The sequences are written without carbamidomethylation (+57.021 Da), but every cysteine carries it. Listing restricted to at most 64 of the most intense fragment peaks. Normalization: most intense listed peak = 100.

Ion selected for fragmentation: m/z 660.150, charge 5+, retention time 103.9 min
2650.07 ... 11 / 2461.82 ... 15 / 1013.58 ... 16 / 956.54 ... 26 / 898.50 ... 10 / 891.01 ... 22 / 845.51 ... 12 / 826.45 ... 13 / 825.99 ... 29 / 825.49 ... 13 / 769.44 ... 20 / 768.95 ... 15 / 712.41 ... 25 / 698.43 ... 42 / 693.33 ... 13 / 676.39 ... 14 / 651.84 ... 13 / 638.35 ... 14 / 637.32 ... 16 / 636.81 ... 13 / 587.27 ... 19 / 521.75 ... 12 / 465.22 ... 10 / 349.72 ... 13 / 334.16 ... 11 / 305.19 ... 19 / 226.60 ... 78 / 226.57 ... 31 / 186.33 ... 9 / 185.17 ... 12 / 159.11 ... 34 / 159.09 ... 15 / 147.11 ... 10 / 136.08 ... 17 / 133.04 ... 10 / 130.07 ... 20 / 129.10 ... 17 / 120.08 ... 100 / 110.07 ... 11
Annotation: y1 at 147.11; y12(2+) at 712.41; y13(2+) at 768.95; y14(2+) at 825.49; y15(2+) at 891.01; y16(2+) at 956.54; b9(2+) at 521.75; b10(2+) at 587.27; b11(2+) at 636.81; y1-H2O at 129.10; a2 at 159.11; imm(H) at 110.07; imm(F) at 120.08; imm(Y) at 136.08; imm(W) at 159.09; b11(2+) M+1 at 637.32
Rank 1: SVHRWSASMMVLMMILHVFRVYLTGGFK - strong, 90%
PTMs: none; Chemical formula: C152H238N40O34S4; Calculated monoisotopic mass: 3295.7007 Da; Share of listed intensity explained: 46%; Bond coverage: 9 of 27; Protein: Cytochrome b6 (petB, P56773); Location: 84-111; Neutral mass: 3295.714 Da; Order not fixed by the main ion series: S1-M9, H17-F27

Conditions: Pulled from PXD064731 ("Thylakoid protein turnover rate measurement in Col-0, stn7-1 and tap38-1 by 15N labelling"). Species sampled: Arabidopsis thaliana. Digestion protease: trypsin. Fragmentation by HCD; spectra measured on Orbitrap Exploris 240.